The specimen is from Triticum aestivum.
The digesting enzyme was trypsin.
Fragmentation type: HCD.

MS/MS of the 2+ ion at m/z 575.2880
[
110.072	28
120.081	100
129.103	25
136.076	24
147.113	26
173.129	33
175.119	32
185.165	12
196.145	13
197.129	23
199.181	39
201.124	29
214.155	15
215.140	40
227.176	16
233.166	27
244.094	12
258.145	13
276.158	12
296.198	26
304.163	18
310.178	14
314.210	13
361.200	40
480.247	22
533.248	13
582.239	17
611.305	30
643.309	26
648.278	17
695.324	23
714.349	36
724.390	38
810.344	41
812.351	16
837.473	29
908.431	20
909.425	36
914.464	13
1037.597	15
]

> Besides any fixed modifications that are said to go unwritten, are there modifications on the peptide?
No.

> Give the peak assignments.
120.08 (Imm-F); 175.12 (y(1)); 214.16 (a(2)); 361.20 (y(2)); 533.25 (y(4)); 648.28 (y(5)); 908.43 (y(7))

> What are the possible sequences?
QLFIDGDWR
Match probability: 98%
Runners-up: nothing close
Another precursor seems to contribute: LSLLITEAYK, 2+, precursor 575.84. Ions: 147.11 (y(1)); 201.12 (b(2)); 310.18 (y(2)); 314.21 (b(3)); 611.31 (y(5)); 724.39 (y(6)); 837.47 (y(7)); 1037.60 (y(9))